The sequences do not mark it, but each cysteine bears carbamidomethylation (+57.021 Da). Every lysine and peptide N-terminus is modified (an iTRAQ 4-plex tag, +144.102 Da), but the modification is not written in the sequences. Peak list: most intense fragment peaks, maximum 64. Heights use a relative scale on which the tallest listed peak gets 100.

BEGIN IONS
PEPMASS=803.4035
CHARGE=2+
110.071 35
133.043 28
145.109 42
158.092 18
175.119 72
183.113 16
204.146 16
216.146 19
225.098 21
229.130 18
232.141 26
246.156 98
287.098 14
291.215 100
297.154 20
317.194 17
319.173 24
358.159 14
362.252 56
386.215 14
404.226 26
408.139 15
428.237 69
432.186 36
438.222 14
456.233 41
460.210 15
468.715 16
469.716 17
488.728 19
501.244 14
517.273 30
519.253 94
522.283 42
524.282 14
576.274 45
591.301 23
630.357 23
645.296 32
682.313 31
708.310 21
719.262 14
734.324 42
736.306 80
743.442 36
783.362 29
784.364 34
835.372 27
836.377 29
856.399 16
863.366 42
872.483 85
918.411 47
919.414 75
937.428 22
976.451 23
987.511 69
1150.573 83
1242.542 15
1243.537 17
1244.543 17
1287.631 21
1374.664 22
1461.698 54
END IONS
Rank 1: SSHYDELLAAEAR - firm, 99%
Molecular formula: C66[13C]3H108N19[15N]O24
Explained intensity: 50%
Cleavages seen: 10 of 12
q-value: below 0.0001
Protein match: Staphylococcal nuclease domain-containing protein 1 (Snd1, Q78PY7)
Protein positions: 473-485
Explained peaks: 175.119 (y1) | 246.156 (y2) | 517.273 (y5) | 630.357 (y6) | 743.442 (y7) | 872.483 (y8) | 987.511 (y9) | 1150.573 (y10) | 1287.631 (y11) | 1374.664 (y12) | 232.141 (b1) | 319.173 (b2) | 456.233 (b3) | 734.324 (b5) | 863.366 (b6) | 432.186 (b6²⁺) | 976.451 (b7) | 488.728 (b7²⁺) | 158.092 (y1-NH3) | 229.130 (y2-NH3) | 438.222 (b3-H2O) | 204.146 (a1) | 428.237 (a3) | 835.372 (a6) | 225.098 (internal SH) | 358.159 (internal DEL) | 408.139 (internal YDE) | 110.071 (imm. H) | 145.109 (intact tag) | 836.377 (a6+i)

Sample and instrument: Sample origin: Mus musculus. Experimental condition: material: sperm; itraq mix: Cmtm4 knockout and wild type. The peptides result from digestion with trypsin. Spectra were acquired on Q Exactive.